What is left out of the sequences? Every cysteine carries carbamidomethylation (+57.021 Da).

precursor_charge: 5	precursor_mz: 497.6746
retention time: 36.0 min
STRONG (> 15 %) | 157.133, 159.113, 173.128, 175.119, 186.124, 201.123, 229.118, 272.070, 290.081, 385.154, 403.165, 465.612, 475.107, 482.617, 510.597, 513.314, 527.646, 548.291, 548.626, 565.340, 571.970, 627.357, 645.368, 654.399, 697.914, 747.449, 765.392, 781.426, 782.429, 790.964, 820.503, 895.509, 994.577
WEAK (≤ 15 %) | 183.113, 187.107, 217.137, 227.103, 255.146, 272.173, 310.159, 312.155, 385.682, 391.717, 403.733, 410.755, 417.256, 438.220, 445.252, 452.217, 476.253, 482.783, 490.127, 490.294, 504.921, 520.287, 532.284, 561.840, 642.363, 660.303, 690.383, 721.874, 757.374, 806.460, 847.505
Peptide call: ECILSGMLSVSGKKVLHIDRNK (99%)
PTMs: only the fixed ones | Theoretical neutral mass: 2483.3352 Da | Precursor error: +0.6 ppm | Bond coverage: 15 of 21 | Organism: Drosophila melanogaster | Neutral mass: 2483.337 Da
Annotation: int. SV-28 159.113, int. LS-28 173.128, int. LS-18 183.113, int. GK 186.124, int. SV 187.107, int. LS 201.123, int. ID 229.118, b(2)-18 272.070, b(2) 290.081, b(3)-18 385.154, y(6)(2+) 391.717, b(3) 403.165, y(3) 417.256, y(12)(3+) 465.612, y(14)(3+) 527.646, y(4) 532.284, y(9)(2+) 561.840, y(15)(3+) 565.340, y(5)-18 627.357, y(5) 645.368, y(11)(2+) 654.399, b(6) 660.303, y(12)(2+) 697.914, y(13)(2+) 747.449, y(6) 782.429, y(14)(2+) 790.964, y(15)(2+) 847.505, y(7) 895.509, y(8) 994.577

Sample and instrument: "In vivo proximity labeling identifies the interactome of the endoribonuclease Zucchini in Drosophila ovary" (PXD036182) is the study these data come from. Species of origin: Drosophila melanogaster. Protein digestion was performed with trypsin. Instrument used: Orbitrap Eclipse. Fragmentation used: HCD.